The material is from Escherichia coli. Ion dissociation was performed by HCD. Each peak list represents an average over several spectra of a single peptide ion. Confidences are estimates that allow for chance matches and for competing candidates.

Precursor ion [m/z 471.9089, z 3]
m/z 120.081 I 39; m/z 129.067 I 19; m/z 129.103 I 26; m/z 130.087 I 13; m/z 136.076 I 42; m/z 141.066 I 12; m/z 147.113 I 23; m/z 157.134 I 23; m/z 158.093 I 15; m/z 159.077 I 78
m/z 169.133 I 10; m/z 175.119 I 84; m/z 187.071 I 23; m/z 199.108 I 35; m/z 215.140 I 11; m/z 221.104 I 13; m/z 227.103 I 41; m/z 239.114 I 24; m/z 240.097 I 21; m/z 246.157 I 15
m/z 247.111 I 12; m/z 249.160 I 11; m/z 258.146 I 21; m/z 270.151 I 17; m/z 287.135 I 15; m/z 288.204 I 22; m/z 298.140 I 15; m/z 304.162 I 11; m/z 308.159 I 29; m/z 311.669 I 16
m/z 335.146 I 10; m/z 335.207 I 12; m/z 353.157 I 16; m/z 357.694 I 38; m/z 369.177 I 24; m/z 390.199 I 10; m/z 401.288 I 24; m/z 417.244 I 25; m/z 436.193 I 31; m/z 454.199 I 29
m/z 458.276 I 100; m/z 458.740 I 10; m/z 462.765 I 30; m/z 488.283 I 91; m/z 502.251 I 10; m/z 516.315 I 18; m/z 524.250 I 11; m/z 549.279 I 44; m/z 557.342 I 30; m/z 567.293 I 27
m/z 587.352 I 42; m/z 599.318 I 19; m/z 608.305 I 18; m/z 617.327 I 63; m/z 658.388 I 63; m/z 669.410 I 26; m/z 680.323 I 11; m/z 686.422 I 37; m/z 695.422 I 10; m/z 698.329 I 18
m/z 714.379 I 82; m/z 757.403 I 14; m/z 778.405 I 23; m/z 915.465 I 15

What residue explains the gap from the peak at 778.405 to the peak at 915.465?
The separation is 137.060, consistent with histidine (H) at residue mass 137.059.

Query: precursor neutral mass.
It is 1412.705 Da, since (m/z − 1.00728) × 3 gives that value.

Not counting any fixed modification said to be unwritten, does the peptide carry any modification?
No, nothing to report.

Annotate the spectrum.
- 147.113: y1 +K
- 390.199: y3 +NE
- 608.305: y5 +AF
- 778.405: y7 +GI
- 915.465: y8 +H
- 187.071: b2 +DA
- 129.103: y1-H2O
- 130.087: y1-NH3
- 258.146: y2-H2O
- 549.279: y10-NH3²⁺
- 159.077: a2
- 120.081: Imm-F

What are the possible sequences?
DALAQHGIAFNEK (near certain)

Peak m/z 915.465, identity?
The identity of the m/z 915.465 peak is y8: the last 8 residues (HGIAFNEK), charge 1+.

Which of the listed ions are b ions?
b2.

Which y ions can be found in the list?
y1, y3, y5, y7 and y8.